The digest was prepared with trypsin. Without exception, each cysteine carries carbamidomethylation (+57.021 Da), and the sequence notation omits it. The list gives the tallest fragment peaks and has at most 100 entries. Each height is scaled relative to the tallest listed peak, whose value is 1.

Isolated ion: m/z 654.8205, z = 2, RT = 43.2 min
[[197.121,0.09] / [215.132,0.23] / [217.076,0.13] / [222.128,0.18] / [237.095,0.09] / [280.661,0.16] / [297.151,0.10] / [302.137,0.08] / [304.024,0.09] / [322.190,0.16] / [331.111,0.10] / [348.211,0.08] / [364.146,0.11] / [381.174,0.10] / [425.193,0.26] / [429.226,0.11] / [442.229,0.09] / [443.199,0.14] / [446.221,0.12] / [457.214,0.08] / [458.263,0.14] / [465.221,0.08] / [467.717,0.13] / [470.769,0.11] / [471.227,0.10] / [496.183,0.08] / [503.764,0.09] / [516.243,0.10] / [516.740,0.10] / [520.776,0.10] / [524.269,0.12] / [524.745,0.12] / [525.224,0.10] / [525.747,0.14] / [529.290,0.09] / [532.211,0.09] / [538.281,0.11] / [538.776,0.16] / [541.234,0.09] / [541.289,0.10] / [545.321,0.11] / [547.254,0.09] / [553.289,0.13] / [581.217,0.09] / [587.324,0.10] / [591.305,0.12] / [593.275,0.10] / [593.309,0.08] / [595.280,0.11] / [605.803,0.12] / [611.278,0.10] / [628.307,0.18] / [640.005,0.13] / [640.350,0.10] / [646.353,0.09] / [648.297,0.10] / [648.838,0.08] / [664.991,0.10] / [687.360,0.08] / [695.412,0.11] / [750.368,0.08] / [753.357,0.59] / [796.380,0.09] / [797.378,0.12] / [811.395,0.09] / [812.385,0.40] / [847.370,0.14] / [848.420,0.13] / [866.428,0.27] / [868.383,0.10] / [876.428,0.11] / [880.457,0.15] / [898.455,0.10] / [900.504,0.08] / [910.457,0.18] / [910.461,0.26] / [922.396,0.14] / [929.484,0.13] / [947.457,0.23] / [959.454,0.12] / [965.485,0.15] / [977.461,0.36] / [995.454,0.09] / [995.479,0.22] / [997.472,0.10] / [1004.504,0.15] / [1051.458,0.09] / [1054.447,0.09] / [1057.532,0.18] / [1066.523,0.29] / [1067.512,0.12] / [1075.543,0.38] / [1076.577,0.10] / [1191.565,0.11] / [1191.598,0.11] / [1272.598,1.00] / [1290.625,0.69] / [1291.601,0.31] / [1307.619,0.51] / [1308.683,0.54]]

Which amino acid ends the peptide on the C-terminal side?
Threonine, written T.

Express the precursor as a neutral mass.
M = (m/z − 1.00728) × 2 = 1307.626 Da.

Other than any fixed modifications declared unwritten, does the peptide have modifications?
No, none to report.

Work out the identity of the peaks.
y3 +FNT	381.17
y6 +RDT	753.36
y7 +L	866.43
y8 +E	995.48
y9 +A	1066.52
b9	1075.54
b9(2+)	538.28
y3-NH3	364.15
y7-H2O	848.42
y8-H2O	977.46
b8-H2O	910.46
b9-H2O	1057.53

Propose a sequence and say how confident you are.
ELAELRDTFNT (99%)

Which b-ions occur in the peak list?
b9.

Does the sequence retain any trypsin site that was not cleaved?
1; cleavage was missed after R6.

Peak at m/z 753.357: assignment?
m/z 753.357 corresponds to y6, i.e. the last 6 residues (RDTFNT), charge 1+.